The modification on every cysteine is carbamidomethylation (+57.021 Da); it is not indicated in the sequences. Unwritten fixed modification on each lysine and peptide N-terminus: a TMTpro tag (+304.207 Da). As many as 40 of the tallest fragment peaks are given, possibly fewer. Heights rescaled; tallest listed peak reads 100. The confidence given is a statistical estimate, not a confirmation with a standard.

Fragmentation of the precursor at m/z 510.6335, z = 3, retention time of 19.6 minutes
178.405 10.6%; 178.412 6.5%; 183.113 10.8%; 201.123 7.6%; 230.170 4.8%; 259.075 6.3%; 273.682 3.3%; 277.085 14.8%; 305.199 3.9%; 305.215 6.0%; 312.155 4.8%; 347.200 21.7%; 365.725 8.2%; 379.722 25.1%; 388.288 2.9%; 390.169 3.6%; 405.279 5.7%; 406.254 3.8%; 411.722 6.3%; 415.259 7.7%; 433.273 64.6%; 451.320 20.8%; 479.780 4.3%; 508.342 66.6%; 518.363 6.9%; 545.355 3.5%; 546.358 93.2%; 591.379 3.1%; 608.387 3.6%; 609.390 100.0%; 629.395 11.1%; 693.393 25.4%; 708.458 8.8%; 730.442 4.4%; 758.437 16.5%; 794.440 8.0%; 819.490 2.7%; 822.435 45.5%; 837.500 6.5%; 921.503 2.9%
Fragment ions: [(451.320, "y1"), (508.342, "y2"), (609.390, "y3"), (305.199, "y3^2+"), (708.458, "y4"), (837.500, "y5"), (433.273, "b1"), (546.358, "b2"), (693.393, "b3"), (822.435, "b4"), (921.503, "b5"), (591.379, "y3-H2O"), (819.490, "y5-H2O"), (629.395, "b3-CH4SO"), (758.437, "b4-CH4SO"), (405.279, "a1"), (518.363, "a2"), (794.440, "a4"), (183.113, "internal VT-H2O"), (201.123, "internal VT"), (259.075, "internal M[+15.9949]E-H2O"), (277.085, "internal M[+15.9949]E"), (390.169, "internal LM[+15.9949]E"), (305.215, "cleaved tag")]
Ranked matches:
  QLM[+15.9949]EVTGK (0.99)
Mods: oxidation on M3
Theoretical neutral mass: 1528.8780 Da
Share of listed intensity explained: 82%
Species: Homo sapiens

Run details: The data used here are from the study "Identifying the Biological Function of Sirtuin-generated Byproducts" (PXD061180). The sample was sourced from Homo sapiens. Proteins were cut into peptides with trypsin. Note that the data were acquired on Orbitrap Fusion Lumos with HCD fragmentation.